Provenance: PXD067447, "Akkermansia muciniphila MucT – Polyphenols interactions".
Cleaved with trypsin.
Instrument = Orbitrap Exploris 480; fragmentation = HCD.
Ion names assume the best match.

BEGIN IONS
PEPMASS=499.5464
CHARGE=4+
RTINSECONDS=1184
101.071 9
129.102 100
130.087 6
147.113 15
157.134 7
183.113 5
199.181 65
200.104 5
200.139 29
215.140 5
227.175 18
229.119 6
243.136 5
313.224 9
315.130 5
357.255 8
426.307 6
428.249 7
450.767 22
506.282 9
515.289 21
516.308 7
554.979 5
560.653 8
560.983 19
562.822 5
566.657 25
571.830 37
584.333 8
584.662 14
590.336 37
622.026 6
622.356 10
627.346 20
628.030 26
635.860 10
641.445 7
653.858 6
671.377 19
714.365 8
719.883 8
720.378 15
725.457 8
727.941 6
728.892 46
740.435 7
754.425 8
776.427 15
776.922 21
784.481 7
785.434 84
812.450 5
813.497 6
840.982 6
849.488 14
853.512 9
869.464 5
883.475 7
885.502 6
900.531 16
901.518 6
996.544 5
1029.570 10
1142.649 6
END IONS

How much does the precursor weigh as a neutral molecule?
1994.156 Da; that is (m/z − 1.00728) times 4.

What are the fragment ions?
147.113  y1
641.445  y5
813.497  y7
900.531  y8
450.767  y8^2
1029.570  y9
515.289  y9^2
1142.649  y10
571.830  y10^2
635.860  y11^2
671.377  y12^2
728.892  y13^2
785.434  y14^2
849.488  y15^2
566.657  y15^3
590.336  y16^3
628.030  y17^3
227.175  b2
426.307  b4
725.457  b7
853.512  b8
129.102  y1-H2O
130.087  y1-NH3
506.282  y9-H2O^2
562.822  y10-H2O^2
627.346  y11-NH3^2
719.883  y13-H2O^2
720.378  y13-NH3^2
776.427  y14-H2O^2
776.922  y14-NH3^2
199.181  a2
200.104  int. AQ
200.139  int. AK
215.140  int. LE-CO
229.119  int. ID
243.136  int. LE
313.224  int. LAK
315.130  int. DAQ
428.249  int. AKID
101.071  imm(Q)

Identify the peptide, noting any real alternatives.
LLAKIDAQLESGDRKPIK, 99%